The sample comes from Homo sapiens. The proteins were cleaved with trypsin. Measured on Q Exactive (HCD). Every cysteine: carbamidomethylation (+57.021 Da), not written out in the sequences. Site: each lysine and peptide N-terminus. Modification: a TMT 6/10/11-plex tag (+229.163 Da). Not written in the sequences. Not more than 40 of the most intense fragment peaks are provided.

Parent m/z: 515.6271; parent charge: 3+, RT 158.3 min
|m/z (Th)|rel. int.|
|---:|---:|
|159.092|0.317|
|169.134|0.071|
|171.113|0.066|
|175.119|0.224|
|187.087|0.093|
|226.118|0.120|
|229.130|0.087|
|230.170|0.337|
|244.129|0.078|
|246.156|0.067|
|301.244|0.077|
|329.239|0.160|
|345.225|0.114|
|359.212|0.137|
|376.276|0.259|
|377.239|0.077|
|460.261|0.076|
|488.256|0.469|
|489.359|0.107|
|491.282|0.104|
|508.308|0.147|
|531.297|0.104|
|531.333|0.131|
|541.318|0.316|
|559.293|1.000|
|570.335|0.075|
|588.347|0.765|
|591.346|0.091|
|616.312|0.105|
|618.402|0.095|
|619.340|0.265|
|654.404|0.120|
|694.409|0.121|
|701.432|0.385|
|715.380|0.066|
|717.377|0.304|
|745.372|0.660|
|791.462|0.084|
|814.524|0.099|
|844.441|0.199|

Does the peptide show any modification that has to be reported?
Negative.

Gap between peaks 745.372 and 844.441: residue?
With a residue mass of 99.068, valine (V) matches the gap of 99.069.

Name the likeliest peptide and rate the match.
1. EEAWVIGSVVAR: firm

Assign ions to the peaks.
175.119 (y1), 246.156 (y2), 345.225 (y3), 588.347 (y6), 701.432 (y7), 359.212 (b1), 488.256 (b2), 559.293 (b3), 745.372 (b4), 844.441 (b5), 229.130 (y2-NH3), 570.335 (y6-H2O), 460.261 (a2), 531.297 (a3), 717.377 (a4), 171.113 (internal-IG), 226.118 (internal-GSV-H2O), 244.129 (internal-GSV), 159.092 (imm W), 230.170 (tag ion)

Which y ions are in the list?
y1, y2, y3, y6 and y7.